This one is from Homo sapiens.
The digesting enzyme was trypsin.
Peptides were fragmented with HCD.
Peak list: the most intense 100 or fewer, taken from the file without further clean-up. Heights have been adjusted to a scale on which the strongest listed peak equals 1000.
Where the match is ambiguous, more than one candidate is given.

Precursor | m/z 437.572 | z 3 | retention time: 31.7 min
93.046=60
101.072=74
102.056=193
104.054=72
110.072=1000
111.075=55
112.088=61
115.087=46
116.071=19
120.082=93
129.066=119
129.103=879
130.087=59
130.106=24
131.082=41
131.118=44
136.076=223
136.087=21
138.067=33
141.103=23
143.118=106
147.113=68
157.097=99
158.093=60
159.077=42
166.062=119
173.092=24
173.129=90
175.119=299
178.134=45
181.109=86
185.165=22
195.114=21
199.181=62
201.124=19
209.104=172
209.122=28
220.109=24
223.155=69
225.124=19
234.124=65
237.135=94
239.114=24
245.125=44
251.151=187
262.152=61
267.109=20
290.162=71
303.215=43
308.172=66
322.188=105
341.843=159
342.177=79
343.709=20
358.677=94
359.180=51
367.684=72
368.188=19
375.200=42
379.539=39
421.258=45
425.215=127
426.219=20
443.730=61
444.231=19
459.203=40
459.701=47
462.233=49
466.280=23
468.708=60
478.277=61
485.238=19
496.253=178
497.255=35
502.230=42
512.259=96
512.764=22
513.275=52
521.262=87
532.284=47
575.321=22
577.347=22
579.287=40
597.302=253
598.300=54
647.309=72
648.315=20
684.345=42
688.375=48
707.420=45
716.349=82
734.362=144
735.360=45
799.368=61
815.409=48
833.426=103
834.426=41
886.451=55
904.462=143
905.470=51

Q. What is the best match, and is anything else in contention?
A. GVLHAVHTAYSR, 99%

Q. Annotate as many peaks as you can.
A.
- imm(H), 110.07
- imm(H) 13C, 111.08
- imm(R-NH3), 112.09
- a(2)+, 129.10
- a(2)+ 13C, 130.11
- imm(Y), 136.08
- b(2)+, 157.10
- y(1)-NH3+, 158.09
- internal-TA, 173.09
- y(1)+, 175.12
- internal-HA-CO, 181.11
- internal-HA, 209.10
- internal-LH-CO, 223.16
- internal-VH, 237.14
- internal-HT, 239.11
- y(2)-NH3+, 245.13
- internal-LH, 251.15
- y(2)+, 262.15
- internal-HAV, 308.17
- internal-LHA, 322.19
- y(6)-H2O++, 358.68
- y(6)-H2O++ 13C, 359.18
- y(6)++, 367.68
- y(6)++ 13C, 368.19
- internal-VLHA, 421.26
- y(3)+, 425.22
- y(3)+ 13C, 426.22
- y(8)-H2O++, 443.73
- y(8)-H2O++ 13C, 444.23
- b(5)+, 478.28
- y(4)+, 496.25
- y(4)+ 13C, 497.26
- y(9)-H2O++, 512.26
- y(9)-H2O++ 13C, 512.76
- y(9)++, 521.26
- b(6)+, 577.35
- y(5)-H2O+, 579.29
- y(5)+, 597.30
- y(5)+ 13C, 598.30
- y(6)-H2O+, 716.35
- y(6)+, 734.36
- y(6)+ 13C, 735.36
- y(7)-H2O+, 815.41
- y(7)+, 833.43
- y(7)+ 13C, 834.43
- y(8)-H2O+, 886.45
- y(8)+, 904.46
- y(8)+ 13C, 905.47